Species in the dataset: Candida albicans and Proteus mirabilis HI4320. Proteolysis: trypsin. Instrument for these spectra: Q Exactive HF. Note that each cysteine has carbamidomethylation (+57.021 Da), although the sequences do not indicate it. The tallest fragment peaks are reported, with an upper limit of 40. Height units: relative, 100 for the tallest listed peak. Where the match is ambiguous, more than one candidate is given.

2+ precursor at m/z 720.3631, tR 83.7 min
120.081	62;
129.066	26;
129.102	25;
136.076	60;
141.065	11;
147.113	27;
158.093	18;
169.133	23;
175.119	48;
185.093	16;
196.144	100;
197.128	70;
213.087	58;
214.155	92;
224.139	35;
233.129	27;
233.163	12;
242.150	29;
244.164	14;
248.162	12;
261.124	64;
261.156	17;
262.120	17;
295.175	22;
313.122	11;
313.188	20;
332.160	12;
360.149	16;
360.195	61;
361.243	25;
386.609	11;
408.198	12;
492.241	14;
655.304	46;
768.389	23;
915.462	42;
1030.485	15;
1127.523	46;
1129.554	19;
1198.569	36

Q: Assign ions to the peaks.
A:
  120.081 imm F
  136.076 imm Y
  158.093 y1-NH3
  175.119 y1
  185.093 int. PD-CO
  213.087 int. PD
  214.155 a2
  224.139 b2-H2O
  242.150 b2
  295.175 b3-H2O
  313.188 b3
  492.241 y4
  655.304 y5
  768.389 y6
  915.462 y7
  1030.485 y8
  1198.569 y10

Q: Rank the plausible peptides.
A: QIAPDFIYTSER, probability 99%

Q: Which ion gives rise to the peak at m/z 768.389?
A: The signal at m/z 768.389 corresponds to y6, namely the last 6 residues (IYTSER), charge 1+.